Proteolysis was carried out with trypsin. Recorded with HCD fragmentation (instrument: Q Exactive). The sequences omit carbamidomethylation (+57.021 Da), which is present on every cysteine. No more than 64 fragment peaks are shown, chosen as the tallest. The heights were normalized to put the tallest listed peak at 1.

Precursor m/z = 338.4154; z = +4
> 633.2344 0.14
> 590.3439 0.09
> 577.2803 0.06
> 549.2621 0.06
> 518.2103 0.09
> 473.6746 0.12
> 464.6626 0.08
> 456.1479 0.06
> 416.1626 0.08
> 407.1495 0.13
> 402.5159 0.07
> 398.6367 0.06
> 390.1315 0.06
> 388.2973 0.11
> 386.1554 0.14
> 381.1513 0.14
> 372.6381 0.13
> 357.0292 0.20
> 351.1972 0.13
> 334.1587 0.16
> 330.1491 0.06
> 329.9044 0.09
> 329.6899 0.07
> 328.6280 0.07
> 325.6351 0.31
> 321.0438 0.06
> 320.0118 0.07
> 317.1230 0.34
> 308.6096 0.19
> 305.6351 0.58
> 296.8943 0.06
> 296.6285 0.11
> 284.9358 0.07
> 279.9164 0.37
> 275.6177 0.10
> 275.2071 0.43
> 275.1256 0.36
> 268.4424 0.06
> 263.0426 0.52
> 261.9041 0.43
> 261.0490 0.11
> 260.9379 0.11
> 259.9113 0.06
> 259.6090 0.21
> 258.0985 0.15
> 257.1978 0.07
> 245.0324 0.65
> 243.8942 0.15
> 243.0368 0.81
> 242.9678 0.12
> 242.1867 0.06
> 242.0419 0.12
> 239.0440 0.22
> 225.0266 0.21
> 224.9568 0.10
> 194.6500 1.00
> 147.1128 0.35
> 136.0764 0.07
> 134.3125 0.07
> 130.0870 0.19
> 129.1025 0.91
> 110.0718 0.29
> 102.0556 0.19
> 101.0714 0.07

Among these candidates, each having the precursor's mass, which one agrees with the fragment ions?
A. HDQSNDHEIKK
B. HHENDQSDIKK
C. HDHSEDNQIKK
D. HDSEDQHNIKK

Answer: B (HHENDQSDIKK). How many b and y ions does each candidate match? 5 for A, 11 for B, 4 for C and 4 for D.

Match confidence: confident, 99%
Assignments: {"y3++": 194.6500, "y1-H2O+": 129.1025, "y2+": 275.2071, "b2+": 275.1256, "y1+": 147.1128, "b5++": 317.1230, "imm. H": 110.0718, "b4++": 259.6090, "imm. E": 102.0556, "y1-NH3+": 130.0870, "b5-NH3++": 308.6096, "precursor-NH3++++": 334.1587, "b6++": 381.1513, "b3-H2O+": 386.1554, "b5+": 633.2344, "b6-NH3++": 372.6381, "y6-NH3++": 351.1972, "b8-NH3++": 473.6746, "y3+": 388.2973, "b4+": 518.2103, "y5+": 590.3439, "y2-H2O+": 257.1978, "imm. Q": 101.0714}